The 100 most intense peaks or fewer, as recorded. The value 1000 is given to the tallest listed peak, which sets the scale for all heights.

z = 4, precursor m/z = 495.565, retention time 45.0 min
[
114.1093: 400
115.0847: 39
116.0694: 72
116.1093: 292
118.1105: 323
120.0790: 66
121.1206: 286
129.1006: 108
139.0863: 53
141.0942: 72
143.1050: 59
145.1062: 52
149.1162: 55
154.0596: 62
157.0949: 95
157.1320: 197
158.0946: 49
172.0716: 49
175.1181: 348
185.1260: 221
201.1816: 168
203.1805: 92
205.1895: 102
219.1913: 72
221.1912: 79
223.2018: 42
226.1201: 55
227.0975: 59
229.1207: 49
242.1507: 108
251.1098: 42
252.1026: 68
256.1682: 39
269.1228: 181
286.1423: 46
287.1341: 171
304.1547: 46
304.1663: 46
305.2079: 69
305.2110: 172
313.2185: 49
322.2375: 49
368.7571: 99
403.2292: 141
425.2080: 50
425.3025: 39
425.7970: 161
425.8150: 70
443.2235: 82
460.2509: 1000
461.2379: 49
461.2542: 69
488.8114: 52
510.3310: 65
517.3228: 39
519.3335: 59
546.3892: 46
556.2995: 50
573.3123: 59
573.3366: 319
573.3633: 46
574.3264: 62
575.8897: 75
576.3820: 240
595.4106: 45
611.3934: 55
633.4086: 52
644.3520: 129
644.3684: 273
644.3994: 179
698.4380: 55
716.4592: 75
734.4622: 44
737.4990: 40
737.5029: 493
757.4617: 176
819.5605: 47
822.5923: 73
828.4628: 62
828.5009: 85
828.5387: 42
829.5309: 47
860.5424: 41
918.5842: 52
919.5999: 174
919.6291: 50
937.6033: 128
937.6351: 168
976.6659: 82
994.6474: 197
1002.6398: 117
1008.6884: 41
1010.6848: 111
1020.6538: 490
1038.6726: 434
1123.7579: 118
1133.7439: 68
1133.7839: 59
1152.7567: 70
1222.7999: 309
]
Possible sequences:
1) [+304.2054]-K[+304.2054]LSTIALALGVER (prob. 99%)
PTMs: an iTRAQ 8-plex tag on the N-terminus and an iTRAQ 8-plex tag on K1
Calculated monoisotopic mass: 1978.2400 Da
Share of listed intensity explained: 57%
Cleavages seen: 12 of 12
Measured neutral mass: 1978.231 Da
Order taken from the database: none
Peak identities:
- reporter, 114.1093
- reporter, 116.1093
- reporter, 118.1105
- reporter, 121.1206
- y1-NH3, 158.0946
- y1, 175.1181
- internal ALG, 242.1507
- y2-NH3, 287.1341
- y2, 304.1663
- cleaved tag, 305.2110
- y3, 403.2292
- b2²⁺, 425.7970
- y4-NH3, 443.2235
- y4, 460.2509
- y4 iso1, 461.2542
- y5-NH3, 556.2995
- y5, 573.3366
- b5²⁺, 576.3820
- y6, 644.3684
- b1, 737.5029
- y7, 757.4617
- a2, 822.5923
- y8, 828.5009
- b11-H2O²⁺, 829.5309
- b3-H2O, 919.6291
- b3, 937.6351
- a4, 1010.6848
- b4-H2O, 1020.6538
- b4, 1038.6726
- b5-H2O, 1133.7439
- b6, 1222.7999

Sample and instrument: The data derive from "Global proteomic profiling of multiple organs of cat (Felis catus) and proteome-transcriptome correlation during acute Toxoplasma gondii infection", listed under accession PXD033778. This sample is of Felis catus origin. Recorded for this sample: time: 7 days post-infection. Proteins were proteolysed with trypsin. The data come from TripleTOF 5600.